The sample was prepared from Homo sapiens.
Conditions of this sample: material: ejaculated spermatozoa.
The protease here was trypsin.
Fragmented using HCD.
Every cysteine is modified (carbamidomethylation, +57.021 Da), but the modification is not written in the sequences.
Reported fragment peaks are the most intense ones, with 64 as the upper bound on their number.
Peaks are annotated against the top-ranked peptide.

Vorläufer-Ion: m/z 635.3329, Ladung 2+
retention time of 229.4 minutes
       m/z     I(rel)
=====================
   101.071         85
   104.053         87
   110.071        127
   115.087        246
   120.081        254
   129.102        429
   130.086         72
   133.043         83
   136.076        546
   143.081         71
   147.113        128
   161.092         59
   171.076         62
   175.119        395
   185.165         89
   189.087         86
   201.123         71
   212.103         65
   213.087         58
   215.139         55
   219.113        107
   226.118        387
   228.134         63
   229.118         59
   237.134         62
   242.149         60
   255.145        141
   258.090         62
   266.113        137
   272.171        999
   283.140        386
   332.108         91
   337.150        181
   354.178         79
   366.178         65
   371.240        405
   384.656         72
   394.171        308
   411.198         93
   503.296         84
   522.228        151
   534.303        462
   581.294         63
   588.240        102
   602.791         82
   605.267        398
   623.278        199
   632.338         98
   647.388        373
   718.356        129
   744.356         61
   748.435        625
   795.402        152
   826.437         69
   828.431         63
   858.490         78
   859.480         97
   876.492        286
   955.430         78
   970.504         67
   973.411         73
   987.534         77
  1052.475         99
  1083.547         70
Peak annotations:
175.119 → y1 +R
272.171 → y2 +P
371.240 → y3 +V
534.303 → y4 +Y
647.388 → y5 +L
748.435 → y6 +T
876.492 → y7 +Q
266.113 → b3 +(-17.03)-QGP
394.171 → b4 +Q
522.228 → b5 +Q
623.278 → b6 +T
255.145 → y2-NH3
858.490 → y7-H2O
605.267 → b6-H2O
718.356 → b7-H2O
366.178 → a4
215.139 → internal TL
226.118 → internal PQ
283.140 → internal GPQ
354.178 → internal PQQ
411.198 → internal GPQQ
101.071 → immonium Q
136.076 → immonium Y
ID: (-17.03)-QGPQQTLYVPR, probability 99%
Modified residues: cyclisation to pyroglutamate on the N-terminus; Molecular formula: C57H88N16O17; Monoisotopic mass: 1268.6513 Da; Mass error: -0.1 ppm; Share of listed intensity explained: 62%; Protein: Beta-galactosidase-1-like protein (GLB1L, Q6UWU2); Location: 580-590; Organism: Homo sapiens; Measured neutral mass: 1268.651 Da; Stretches of unproven order: Q1-P3